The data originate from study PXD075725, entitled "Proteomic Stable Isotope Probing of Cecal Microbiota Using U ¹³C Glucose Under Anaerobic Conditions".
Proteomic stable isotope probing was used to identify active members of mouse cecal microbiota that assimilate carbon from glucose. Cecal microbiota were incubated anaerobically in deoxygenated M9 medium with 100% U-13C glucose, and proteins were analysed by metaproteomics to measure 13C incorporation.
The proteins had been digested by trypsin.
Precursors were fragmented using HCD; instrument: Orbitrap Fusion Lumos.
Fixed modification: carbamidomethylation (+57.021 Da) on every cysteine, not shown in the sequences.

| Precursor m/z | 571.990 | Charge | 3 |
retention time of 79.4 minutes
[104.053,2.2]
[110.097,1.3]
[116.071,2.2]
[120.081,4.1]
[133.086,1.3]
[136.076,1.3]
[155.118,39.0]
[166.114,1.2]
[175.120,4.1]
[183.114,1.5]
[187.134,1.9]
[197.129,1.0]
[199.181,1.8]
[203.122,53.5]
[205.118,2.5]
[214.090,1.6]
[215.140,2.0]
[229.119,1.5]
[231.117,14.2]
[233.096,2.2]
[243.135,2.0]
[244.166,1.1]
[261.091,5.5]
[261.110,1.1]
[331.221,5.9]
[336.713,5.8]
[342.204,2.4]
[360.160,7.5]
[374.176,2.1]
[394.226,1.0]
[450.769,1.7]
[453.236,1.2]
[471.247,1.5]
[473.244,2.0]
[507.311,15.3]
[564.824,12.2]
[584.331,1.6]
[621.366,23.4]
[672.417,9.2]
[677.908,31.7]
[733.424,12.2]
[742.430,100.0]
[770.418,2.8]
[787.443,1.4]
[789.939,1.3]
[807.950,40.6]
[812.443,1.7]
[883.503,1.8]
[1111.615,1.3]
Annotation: {"imm M": 104.053, "y2²⁺": 166.114, "y1": 175.120, "a2": 203.122, "internal-EL-CO": 215.140, "internal-LD": 229.119, "b2": 231.117, "internal-ME-CO": 233.096, "internal-EL": 243.135, "internal-ME": 261.091, "y2": 331.221, "y5²⁺": 336.713, "internal-LLD": 342.204, "b3": 360.160, "internal-MEL": 374.176, "y6²⁺": 394.226, "y7²⁺": 450.769, "internal-ELLD": 471.247, "b4": 473.244, "y8²⁺": 507.311, "y9²⁺": 564.824, "y10²⁺": 621.366, "y5": 672.417, "y11²⁺": 677.908, "y12-H2O²⁺": 733.424, "y12²⁺": 742.430, "y6": 787.443, "y13²⁺": 807.950, "y7-NH3": 883.503, "y9-NH3": 1111.615}
Top hit: VMELLDLIDLVERR (99%)
Monoisotopic mass: 1712.9495 Da
Bonds covered: 11 of 13
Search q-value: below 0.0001